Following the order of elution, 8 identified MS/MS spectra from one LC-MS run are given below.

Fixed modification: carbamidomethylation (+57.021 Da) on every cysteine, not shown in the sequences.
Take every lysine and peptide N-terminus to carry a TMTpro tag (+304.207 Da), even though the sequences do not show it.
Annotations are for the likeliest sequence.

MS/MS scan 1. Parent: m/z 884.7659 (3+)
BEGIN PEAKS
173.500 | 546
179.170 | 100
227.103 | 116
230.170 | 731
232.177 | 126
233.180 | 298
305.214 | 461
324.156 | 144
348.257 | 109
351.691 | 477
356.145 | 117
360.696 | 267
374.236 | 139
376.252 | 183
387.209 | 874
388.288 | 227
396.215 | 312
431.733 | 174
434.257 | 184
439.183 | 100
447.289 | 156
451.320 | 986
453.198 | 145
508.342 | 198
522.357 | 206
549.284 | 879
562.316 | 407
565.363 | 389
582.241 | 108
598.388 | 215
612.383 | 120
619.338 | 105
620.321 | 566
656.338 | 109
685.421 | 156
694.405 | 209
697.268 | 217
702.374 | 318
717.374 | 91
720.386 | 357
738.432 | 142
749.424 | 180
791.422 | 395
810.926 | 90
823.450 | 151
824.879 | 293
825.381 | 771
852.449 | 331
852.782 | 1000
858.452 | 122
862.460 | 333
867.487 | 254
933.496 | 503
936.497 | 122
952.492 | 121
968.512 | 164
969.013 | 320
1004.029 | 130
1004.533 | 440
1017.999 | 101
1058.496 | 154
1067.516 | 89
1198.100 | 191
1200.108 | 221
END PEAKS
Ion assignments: {"305.21": "whole tag", "324.16": "PPE internal", "348.26": "a(1)", "356.15": "PEE internal", "376.25": "b(1)", "447.29": "b(2)", "451.32": "y(1)", "453.20": "PPEE internal", "508.34": "y(2)", "562.32": "b(3)", "565.36": "y(3)", "582.24": "PPEEE internal", "619.34": "b(4)", "694.41": "y(4)", "697.27": "PPEEED internal", "702.37": "b(5)-H2O", "720.39": "b(5)", "791.42": "b(6)", "823.45": "y(5)", "824.88": "y(12) 2+", "862.46": "b(7)", "933.50": "b(8)", "952.49": "y(6)", "1004.53": "b(9)", "1067.52": "y(7)"}
Likeliest peptide: AADGTAAAAPPEEEDEEEGGK (firm)
Elemental formula: C98[13C]14H176N24[15N]4O45
Calculated mass: 2651.2695 Da
Order taken from the database: P10-E14

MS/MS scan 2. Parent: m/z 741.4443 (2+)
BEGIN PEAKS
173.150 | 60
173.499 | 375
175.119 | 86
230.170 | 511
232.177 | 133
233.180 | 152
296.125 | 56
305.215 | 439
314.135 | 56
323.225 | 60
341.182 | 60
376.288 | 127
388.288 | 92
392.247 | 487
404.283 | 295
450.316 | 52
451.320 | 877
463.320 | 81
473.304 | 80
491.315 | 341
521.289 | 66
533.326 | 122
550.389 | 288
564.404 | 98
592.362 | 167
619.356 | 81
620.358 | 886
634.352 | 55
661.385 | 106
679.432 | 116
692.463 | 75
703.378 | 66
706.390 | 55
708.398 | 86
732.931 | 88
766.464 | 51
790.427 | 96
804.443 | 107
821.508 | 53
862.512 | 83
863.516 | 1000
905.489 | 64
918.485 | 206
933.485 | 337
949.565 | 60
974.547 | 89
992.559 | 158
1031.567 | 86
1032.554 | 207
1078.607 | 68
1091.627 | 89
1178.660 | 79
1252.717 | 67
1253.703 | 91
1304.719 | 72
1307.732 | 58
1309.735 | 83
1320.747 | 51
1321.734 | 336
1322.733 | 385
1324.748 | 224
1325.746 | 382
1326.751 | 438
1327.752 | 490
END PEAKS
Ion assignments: {"305.22": "whole tag", "376.29": "a(1)", "404.28": "b(1)", "451.32": "y(1)", "533.33": "b(2)", "564.40": "y(2)", "661.39": "b(3)", "692.46": "y(3)", "732.93": "p-NH3 2+", "790.43": "b(4)", "821.51": "y(4)", "918.49": "b(5)", "949.57": "y(5)", "1031.57": "b(6)", "1078.61": "y(6)"}
Likeliest peptide: VEQEQIK (firm)
Elemental formula: C53[13C]14H114N12[15N]4O20
Calculated mass: 1480.8746 Da
Order taken from the database: none
Looks chimeric with: SVEPSEVK (2+, m/z 741.94): b(2) 491.32, y(2) 550.39, b(3) 620.36, y(3) 679.43, y(4) 766.46, b(5) 804.44, y(5) 863.52, b(6) 933.49, y(6) 992.56, b(7) 1032.55, y(7) 1091.63

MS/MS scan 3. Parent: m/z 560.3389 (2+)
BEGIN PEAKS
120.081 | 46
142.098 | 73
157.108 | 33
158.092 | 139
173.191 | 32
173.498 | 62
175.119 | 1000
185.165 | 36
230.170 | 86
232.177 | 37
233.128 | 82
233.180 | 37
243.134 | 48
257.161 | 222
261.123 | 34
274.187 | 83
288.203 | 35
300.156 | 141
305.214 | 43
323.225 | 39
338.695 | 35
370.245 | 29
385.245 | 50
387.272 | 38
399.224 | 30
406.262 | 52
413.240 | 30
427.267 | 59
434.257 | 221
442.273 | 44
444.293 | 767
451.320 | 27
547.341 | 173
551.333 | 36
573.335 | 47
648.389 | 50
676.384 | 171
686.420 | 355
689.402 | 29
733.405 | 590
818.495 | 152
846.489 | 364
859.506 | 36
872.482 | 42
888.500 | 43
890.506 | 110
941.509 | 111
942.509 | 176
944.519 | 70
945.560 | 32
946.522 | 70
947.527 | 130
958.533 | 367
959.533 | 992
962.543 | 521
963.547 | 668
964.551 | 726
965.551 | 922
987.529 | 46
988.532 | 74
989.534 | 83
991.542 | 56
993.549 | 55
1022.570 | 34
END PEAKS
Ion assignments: {"157.11": "y(1)-H2O", "158.09": "y(1)-NH3", "175.12": "y(1)", "257.16": "y(2)-NH3", "274.19": "y(2)", "300.16": "EVA internal", "305.21": "whole tag", "399.22": "EVAV internal", "406.26": "a(1)", "413.24": "LEVA internal", "427.27": "y(4)-NH3", "434.26": "b(1)", "444.29": "y(4)", "547.34": "b(2)", "551.33": "p-H2O 2+", "573.34": "y(5)", "648.39": "a(3)", "676.38": "b(3)", "686.42": "y(6)", "818.50": "a(5)", "846.49": "b(5)", "945.56": "b(6)"}
Likeliest peptide: ELEVAVR (good)
Elemental formula: C43[13C]7H87N11[15N]2O15
Calculated mass: 1118.6620 Da
Order taken from the database: V4-A5

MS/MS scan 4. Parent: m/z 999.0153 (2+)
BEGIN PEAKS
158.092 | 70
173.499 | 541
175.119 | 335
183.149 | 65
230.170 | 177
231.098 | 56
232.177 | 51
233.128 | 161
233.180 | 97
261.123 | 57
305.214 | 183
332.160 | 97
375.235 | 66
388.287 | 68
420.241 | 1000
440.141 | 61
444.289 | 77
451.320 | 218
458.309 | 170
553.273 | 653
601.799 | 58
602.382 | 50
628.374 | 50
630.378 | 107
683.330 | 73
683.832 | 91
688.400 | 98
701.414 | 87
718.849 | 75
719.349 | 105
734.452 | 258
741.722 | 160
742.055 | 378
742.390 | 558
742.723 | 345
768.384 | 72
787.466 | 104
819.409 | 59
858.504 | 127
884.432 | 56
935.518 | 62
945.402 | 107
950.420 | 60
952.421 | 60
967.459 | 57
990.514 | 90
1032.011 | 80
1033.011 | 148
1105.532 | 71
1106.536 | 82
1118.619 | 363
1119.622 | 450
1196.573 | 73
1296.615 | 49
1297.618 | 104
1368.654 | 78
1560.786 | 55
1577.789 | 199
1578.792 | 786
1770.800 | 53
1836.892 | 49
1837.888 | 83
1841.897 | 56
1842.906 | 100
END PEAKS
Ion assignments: {"158.09": "y(1)-NH3", "175.12": "y(1)", "305.21": "whole tag", "375.24": "y(3)", "420.24": "b(1)", "602.38": "a(3)", "630.38": "b(3)", "701.41": "b(4)", "1296.62": "y(12)", "1577.79": "y(15)"}
Likeliest peptide: DPLATGQSFGQSESIR (good)
Elemental formula: C79[13C]7H138N22[15N]2O30
Calculated mass: 1996.0186 Da
Order taken from the database: P2-L3, T5-E13, S14-I15

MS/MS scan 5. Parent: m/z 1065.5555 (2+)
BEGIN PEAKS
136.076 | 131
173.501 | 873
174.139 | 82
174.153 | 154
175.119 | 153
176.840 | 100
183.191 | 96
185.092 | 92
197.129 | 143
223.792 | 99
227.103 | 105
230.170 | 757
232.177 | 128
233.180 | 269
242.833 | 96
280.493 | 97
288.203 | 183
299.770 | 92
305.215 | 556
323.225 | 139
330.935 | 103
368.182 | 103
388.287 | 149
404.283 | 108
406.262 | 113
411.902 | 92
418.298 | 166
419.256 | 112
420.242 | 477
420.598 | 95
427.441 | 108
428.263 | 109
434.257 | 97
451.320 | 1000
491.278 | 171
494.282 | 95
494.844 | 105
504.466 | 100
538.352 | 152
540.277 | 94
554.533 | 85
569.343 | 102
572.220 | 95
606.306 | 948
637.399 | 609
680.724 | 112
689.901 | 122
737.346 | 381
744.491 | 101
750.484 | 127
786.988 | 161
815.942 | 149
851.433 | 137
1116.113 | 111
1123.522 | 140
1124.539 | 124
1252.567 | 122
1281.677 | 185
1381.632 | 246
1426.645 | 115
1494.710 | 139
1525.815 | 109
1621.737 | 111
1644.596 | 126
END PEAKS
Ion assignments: {"305.22": "whole tag", "420.24": "b(1)", "451.32": "y(1)", "491.28": "b(2)", "606.31": "b(3)", "637.40": "y(2)", "737.35": "b(4)", "750.48": "y(3)", "1123.52": "b(8)", "1252.57": "b(9)"}
Likeliest peptide: DADMLTGDEQIWK (firm)
Elemental formula: C81[13C]14H150N18[15N]4O30S
Calculated mass: 2129.0960 Da
Order taken from the database: L5-D8

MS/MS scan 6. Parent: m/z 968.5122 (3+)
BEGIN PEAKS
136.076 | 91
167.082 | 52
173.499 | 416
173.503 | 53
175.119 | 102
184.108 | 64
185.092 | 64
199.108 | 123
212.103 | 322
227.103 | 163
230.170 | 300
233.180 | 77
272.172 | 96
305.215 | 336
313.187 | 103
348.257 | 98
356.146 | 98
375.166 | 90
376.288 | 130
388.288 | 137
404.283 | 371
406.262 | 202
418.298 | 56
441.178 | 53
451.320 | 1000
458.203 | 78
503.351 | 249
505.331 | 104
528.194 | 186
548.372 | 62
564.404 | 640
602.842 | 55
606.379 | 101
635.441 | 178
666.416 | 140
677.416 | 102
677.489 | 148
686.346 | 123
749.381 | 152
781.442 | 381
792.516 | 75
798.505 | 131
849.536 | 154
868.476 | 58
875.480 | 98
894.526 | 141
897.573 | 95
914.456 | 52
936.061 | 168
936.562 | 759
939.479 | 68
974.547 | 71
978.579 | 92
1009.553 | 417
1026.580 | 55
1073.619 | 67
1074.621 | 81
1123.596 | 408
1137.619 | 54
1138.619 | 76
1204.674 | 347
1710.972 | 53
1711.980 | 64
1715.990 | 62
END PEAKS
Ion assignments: {"136.08": "imm(Y)", "184.11": "NP-CO internal", "199.11": "TP internal", "212.10": "NP internal", "227.10": "PE internal", "305.22": "whole tag", "356.15": "PEE internal", "375.17": "PNY internal", "376.29": "a(1)", "404.28": "b(1)", "451.32": "y(1)", "503.35": "b(2)", "528.19": "PEEGD internal", "564.40": "y(2)", "602.84": "y(8) 2+", "666.42": "b(3)", "677.49": "y(3)", "781.44": "b(4)", "792.52": "y(4)", "849.54": "y(5)", "894.53": "b(5)", "939.48": "y(14)-NH3 2+", "978.58": "y(6)", "1009.55": "b(6)", "1123.60": "b(7)", "1204.67": "y(8)"}
Likeliest peptide: VVYDLDNPNYTTPEEGDILK (firm)
Elemental formula: C118[13C]14H205N25[15N]4O43
Calculated mass: 2902.5097 Da
Order taken from the database: P8-T12, P13-E14
Looks chimeric with: TVTAM[Oxidation]DVVYALK (2+, m/z 968.06): b(2) 505.33, b(3) 606.38, y(3) 635.44, b(4) 677.42, y(4) 798.51, y(5) 897.57, b(8) 1137.62

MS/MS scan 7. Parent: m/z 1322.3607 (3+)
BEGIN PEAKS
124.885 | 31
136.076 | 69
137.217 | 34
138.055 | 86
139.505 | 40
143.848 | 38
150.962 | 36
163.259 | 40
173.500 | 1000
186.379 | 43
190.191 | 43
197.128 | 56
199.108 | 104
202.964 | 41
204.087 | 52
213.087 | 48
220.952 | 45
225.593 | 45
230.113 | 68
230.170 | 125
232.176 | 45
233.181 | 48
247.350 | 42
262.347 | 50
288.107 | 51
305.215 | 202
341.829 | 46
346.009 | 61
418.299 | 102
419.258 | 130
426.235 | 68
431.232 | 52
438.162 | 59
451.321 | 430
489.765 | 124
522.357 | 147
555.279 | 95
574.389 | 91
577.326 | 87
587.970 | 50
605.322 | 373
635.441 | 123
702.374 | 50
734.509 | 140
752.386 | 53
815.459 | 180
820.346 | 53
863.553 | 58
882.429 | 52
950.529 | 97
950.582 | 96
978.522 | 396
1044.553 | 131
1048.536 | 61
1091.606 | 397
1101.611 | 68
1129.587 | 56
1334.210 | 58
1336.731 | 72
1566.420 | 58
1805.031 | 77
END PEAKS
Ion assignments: {"136.08": "imm(Y)", "197.13": "PV internal", "230.11": "TQ internal", "305.22": "whole tag", "419.26": "b(1)", "426.24": "PVTQ internal", "451.32": "y(1)", "522.36": "y(2)", "555.28": "PVTQE internal", "577.33": "a(3)", "605.32": "b(3)", "635.44": "y(3)", "702.37": "b(4)", "734.51": "y(4)", "815.46": "b(5)", "863.55": "y(5)", "950.53": "a(6)", "950.58": "y(6)", "978.52": "b(6)", "1091.61": "b(7)", "1336.73": "y(9)"}
Likeliest peptide: NGEPLYIPVTQEPAPM[Oxidation]TEDLLEEQSEVLAK (good)
Elemental formula: C163[13C]14H284N36[15N]4O59S
Calculated mass: 3964.0524 Da
Order taken from the database: G2-E3, P8-L21, E22-Q24

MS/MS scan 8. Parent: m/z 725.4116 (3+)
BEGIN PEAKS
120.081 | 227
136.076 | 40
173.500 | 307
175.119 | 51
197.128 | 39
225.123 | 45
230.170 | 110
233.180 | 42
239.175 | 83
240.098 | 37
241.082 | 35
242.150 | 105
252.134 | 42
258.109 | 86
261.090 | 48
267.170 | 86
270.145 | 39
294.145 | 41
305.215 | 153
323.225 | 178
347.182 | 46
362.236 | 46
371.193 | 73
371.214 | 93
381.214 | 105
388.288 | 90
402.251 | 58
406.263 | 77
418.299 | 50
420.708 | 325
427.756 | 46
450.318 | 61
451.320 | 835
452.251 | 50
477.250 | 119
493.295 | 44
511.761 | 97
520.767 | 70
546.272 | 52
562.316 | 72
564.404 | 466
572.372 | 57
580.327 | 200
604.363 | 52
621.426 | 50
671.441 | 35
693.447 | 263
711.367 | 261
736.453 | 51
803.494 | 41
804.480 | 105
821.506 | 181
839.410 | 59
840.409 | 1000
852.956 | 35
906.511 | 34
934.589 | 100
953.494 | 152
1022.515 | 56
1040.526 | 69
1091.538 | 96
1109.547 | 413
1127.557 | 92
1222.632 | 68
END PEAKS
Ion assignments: {"240.10": "QE-H2O internal", "242.15": "LQ internal", "258.11": "QE internal", "261.09": "ME internal", "305.22": "whole tag", "371.19": "LQE internal", "402.25": "y(4)-H2O 2+", "406.26": "b(1)", "451.32": "y(1)", "493.30": "b(2)", "562.32": "b(3)-H2O", "564.40": "y(2)", "580.33": "b(3)", "693.45": "y(3)", "711.37": "b(4)", "803.49": "y(4)-H2O", "804.48": "y(4)-NH3", "821.51": "y(4)", "840.41": "b(5)", "934.59": "y(5)", "953.49": "b(6)", "1022.52": "b(7)-H2O", "1040.53": "b(7)", "1109.55": "b(8)-H2O", "1127.56": "b(8)", "1222.63": "b(9)-H2O"}
Likeliest peptide: TSSMEISSILQELK (firm)
Elemental formula: C82[13C]14H166N18[15N]4O31S
Calculated mass: 2173.2161 Da
Order taken from the database: none

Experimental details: The biological material was derived from Rattus norvegicus. The sample: material: whole brain. The digesting enzyme was trypsin. Mass spectrometer Orbitrap Fusion, fragmentation HCD.